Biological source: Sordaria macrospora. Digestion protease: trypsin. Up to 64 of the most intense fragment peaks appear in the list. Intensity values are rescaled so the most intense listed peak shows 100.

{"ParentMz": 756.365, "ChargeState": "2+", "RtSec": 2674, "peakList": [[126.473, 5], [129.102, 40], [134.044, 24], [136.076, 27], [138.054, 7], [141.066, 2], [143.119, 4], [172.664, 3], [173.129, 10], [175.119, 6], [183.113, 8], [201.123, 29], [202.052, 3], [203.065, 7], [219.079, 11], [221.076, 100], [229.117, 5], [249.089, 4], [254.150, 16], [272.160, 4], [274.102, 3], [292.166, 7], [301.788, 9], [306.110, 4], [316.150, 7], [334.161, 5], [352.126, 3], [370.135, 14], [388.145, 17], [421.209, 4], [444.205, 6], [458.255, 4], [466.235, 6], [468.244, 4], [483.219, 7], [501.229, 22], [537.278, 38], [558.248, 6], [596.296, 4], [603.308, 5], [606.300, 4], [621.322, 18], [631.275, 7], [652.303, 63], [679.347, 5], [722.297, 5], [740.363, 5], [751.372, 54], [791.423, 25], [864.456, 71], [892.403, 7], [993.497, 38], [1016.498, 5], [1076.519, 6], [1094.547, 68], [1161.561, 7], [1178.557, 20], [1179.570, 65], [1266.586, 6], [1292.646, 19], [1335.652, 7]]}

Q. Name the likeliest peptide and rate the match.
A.
1. YKESLGLGGGTDLSD 0.99

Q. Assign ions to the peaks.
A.
ion	m/z
y2	221.076
imm Y	136.076
b7	791.423
y1	134.044
b12	1178.557
b5	621.322
y3-18	316.150
b12-17	1161.561
b2	292.166
y2-18	203.065
b5-18	603.308
y3	334.161
b3	421.209
internal GTD	274.102

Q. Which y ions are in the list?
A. y1, y2 and y3.